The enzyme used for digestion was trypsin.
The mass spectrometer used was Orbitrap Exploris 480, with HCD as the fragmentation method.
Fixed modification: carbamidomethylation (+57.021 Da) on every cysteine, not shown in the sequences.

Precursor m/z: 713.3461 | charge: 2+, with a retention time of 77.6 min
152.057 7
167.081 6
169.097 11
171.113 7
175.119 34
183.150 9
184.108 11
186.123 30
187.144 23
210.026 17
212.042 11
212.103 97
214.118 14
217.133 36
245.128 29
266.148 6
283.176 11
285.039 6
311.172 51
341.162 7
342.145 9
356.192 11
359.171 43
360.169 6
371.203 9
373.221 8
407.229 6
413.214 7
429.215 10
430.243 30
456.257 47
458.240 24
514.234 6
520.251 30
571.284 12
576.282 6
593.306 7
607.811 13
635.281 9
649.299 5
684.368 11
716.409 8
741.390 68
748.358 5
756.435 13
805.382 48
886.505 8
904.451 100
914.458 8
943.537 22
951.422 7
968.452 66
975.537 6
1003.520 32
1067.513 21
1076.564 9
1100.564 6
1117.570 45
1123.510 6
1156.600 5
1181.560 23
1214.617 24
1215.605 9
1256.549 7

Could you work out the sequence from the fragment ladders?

For the precursor at m/z 713.3461 in charge state 2+, the neutral mass is 1424.678 Da.

For the y series, read from the C-terminus and start from water plus a proton (19.018):
y1 175.119: +156.101 = R
y3 373.221: +198.102 = perhaps P + T (order unknown)
y4 520.251: +147.030 = M(+15.99)
y5 635.281: +115.030 = D
y6 748.358: +113.077 = L/I
y7 805.382: +57.024 = G
y8 968.452: +163.070 = Y
y9 1067.513: +99.061 = V
y10 1181.560: +114.047 = N
MH+ - last y ion: 244.12 = perhaps F + P, or L/I + M (order unknown)

b series, reading in from the N-terminus, initial value a proton (1.007):
b2 245.128: +244.121 = perhaps F + P, or L/I + M (order unknown)
b3 359.171: +114.043 = N
b4 458.240: +99.069 = V

Partial sequence: [gap 244.121]NVYGLDM(ox)[gap 198.102]R. I and L are not distinguished.

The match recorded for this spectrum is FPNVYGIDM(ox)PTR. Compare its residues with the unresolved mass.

244.121: FP, 244.121 by calculation
198.102: PT, 198.100 by calculation
The whole peptide comes to 1424.676 Da, against 1424.678 measured.

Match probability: 0.99
Fragment annotation: {"y1+": 175.119, "y3+": 373.221, "y4+": 520.251, "y5+": 635.281, "y6+": 748.358, "y7+": 805.382, "y8+": 968.452, "y9+": 1067.513, "y10+": 1181.560, "b2+": 245.128, "b3+": 359.171, "b4+": 458.240, "y3-NH3+": 356.192, "y4-CH4SO+": 456.257, "y5-CH4SO+": 571.284, "y6-CH4SO+": 684.368, "y7-CH4SO+": 741.390, "y8-CH4SO+": 904.451, "y8-NH3+": 951.422, "y9-CH4SO+": 1003.520, "y11-CH4SO+": 1214.617, "b3-H2O+": 341.162, "b3-NH3+": 342.145, "a2+": 217.133, "a4+": 430.243, "int. PNV": 311.172}